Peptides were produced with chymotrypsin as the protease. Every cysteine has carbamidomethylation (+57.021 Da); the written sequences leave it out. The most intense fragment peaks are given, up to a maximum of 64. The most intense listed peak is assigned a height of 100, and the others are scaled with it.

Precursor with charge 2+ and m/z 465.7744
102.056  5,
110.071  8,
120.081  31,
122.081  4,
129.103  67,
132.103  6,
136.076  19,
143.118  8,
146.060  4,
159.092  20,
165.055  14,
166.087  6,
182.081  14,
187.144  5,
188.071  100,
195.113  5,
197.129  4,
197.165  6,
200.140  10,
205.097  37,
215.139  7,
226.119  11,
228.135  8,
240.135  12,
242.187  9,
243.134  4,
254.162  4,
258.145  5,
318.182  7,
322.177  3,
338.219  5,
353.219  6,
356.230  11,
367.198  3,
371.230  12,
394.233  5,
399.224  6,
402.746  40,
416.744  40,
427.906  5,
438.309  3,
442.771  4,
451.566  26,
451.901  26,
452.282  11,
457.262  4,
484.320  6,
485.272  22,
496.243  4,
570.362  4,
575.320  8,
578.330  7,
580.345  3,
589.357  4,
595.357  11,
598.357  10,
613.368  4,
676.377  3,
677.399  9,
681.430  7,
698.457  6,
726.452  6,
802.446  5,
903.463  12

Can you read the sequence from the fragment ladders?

Given a precursor m/z of 465.7744 and a charge of 2+, the neutral mass equals 929.534 Da.

With water plus a proton (19.018) as the starting point, the y ladder from the C-terminus reads:
y1 205.097: +186.079 = W
y2 318.182: +113.085 = L/I
y4 575.320: +257.138 = possibly E + K, or R + T (order not shown)
y6 802.446: +227.126 = possibly A + R, or L/I + N, or Q + V (order not shown)
End of the y ladder to MH+: 128.10 = K

The b series is read from the N-terminus and starts from a proton (1.007):
b? 356.230: +355.223 = a stretch that the mass alone does not identify
b? 484.320: +128.090 = K
b? 613.368: +129.048 = E
b? 726.452: +113.084 = L/I
MH+ less water exceeds the last b ion by 186.08, corresponding to W

What the steps support is K<gap 227.126>KELW; they leave the rest open. L is written for L/I.

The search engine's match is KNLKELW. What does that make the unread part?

NL accounts for the 227.126 gap (calc. 227.127).
The whole peptide comes to 929.533 Da, against 929.534 measured.

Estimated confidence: 0.99
Annotated peaks: 205.097 y1; 159.092 imm(W); 356.230 b3; 226.119 b2-NH3; 595.357 b5-H2O; 575.320 y4; 318.182 y2; 698.457 a6; 484.320 b4; 726.452 b6; 102.056 imm(E); 338.219 b3-H2O; 802.446 y6; 613.368 b5; 457.262 precursor-NH3++